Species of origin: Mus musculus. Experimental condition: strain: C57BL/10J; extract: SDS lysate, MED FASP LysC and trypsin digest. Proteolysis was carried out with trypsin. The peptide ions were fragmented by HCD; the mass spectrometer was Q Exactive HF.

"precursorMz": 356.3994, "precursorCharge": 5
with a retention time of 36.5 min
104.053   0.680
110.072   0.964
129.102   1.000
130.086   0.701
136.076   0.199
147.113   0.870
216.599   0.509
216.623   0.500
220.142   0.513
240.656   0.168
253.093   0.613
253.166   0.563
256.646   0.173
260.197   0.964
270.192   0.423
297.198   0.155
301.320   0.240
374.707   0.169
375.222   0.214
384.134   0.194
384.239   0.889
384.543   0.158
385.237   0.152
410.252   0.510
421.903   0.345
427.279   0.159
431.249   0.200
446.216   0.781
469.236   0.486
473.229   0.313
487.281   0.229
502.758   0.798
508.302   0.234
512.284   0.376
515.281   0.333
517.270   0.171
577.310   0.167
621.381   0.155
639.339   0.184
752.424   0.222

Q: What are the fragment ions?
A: M immonium 104.053 | H immonium 110.072 | y1-H2O+ 129.102 | y1-NH3+ 130.086 | y1+ 147.113 | int(HD) 253.093 | b2-NH3+ 253.166 | y4++ 256.646 | y2+ 260.197 | b2+ 270.192 | y3+ 375.222 | int(MHD) 384.134 | b3+ 384.239 | y10+++ 421.903 | a4+ 487.281 | int(IRTH) 508.302 | y4+ 512.284 | b4+ 515.281

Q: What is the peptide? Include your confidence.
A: LRNMLIRTHMHDLK [0.99]

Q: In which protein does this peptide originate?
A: Septin-5 (Septin5, Q9Z2Q6), residues 283 to 296; number of other genes with the same peptide: 1.

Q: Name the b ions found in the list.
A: b2, b3 and b4.

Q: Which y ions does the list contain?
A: y1, y2, y3, y4 and y10.